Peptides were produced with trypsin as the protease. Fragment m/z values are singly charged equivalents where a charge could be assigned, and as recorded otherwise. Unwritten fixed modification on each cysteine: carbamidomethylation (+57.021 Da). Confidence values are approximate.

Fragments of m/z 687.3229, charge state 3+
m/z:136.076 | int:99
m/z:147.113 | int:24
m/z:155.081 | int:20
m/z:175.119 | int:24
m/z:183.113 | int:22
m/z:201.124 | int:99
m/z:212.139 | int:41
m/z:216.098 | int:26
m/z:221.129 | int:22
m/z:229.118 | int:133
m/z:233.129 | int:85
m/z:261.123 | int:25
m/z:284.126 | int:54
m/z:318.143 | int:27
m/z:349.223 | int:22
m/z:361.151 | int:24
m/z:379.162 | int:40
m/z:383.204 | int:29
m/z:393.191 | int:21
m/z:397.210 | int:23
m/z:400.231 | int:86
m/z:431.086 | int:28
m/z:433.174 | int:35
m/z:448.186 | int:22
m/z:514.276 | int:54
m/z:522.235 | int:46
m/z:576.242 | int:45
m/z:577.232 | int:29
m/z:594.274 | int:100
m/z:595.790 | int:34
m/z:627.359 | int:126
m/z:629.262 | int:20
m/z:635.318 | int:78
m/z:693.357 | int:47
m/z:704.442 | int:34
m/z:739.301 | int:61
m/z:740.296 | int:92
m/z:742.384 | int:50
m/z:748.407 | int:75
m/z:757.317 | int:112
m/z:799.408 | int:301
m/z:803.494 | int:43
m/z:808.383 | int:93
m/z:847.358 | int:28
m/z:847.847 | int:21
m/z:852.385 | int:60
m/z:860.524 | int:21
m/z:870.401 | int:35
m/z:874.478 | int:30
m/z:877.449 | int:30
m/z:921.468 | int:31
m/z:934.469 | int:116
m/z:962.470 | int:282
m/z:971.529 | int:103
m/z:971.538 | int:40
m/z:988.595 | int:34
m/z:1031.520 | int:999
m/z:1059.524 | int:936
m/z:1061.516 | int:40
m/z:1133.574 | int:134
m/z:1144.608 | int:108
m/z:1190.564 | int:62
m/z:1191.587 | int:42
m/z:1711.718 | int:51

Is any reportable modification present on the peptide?
No reportable modification.

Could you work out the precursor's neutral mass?
Result 2058.947 Da; calc: (m/z − 1.00728) × 3.

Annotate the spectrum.
175.12,y1
400.23,y4
514.28,y5
627.36,y6
742.38,y7
799.41,y8
962.47,y9
1059.52,y10
1190.56,y11
595.79,y11^2
216.10,b2
379.16,b3
757.32,b6
870.40,b7
383.20,y4-NH3
361.15,b3-H2O
448.19,b4-H2O
576.24,b5-H2O
577.23,b5-NH3
739.30,b6-H2O
740.30,b6-NH3
852.39,b7-H2O
155.08,internal PG
201.12,internal DL-CO
229.12,internal DL
233.13,internal PY-CO
261.12,internal PY
318.14,internal PYG
433.17,internal PYGD
136.08,Imm-Y

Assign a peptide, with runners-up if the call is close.
QSYSQYIMPYGDLNPGAR 99%

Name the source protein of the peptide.
Maternal protein exuperantia (LOC118269149, A0A9R0DWZ9, Spodoptera frugiperda), residues 64 to 81; it is shared, with other genes numbering 1.